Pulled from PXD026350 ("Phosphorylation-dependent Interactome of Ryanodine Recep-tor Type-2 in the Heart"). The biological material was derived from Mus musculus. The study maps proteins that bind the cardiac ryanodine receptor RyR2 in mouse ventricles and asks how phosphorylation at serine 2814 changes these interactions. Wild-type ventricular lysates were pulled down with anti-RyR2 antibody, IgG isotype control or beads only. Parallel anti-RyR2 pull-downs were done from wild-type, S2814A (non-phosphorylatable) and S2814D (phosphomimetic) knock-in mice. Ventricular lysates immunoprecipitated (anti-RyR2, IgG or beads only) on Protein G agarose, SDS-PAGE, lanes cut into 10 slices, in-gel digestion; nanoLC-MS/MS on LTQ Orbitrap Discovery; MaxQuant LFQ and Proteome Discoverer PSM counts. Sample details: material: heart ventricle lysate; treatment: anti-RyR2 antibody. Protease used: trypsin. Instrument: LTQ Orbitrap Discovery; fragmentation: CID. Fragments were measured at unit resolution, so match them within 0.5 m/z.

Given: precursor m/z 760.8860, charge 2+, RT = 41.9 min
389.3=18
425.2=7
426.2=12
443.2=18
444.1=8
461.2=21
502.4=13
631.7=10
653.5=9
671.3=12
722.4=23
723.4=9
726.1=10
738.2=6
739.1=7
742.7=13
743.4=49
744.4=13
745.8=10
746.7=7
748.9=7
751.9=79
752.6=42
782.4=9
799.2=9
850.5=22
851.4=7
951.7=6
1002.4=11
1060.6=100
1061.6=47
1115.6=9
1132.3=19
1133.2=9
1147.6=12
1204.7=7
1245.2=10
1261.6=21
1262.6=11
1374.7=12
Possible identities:
1) [Carbamidomethyl]-SDGGSPIQGYIIEK [0.60]
2) SD[Carbamidomethyl]GGSPIQGYIIEK [0.05]
These differ only in where the modification sits.
Interpreted peaks, assuming the first:
y3 389.3
y7^2 426.2
b5-18 443.2
b5 461.2
y4 502.4
y12^2 631.7
b7 671.3
y6 722.4
y6 M+1 723.4
precursor-18^2 751.9
b8 799.2
y7 850.5
y7 M+1 851.4
b10-17 1002.4
y9 1060.6
y9 M+1 1061.6
b11-17 1115.6
y10 1147.6
y11 1204.7
y12 1261.6
y12 M+1 1262.6
b13 1374.7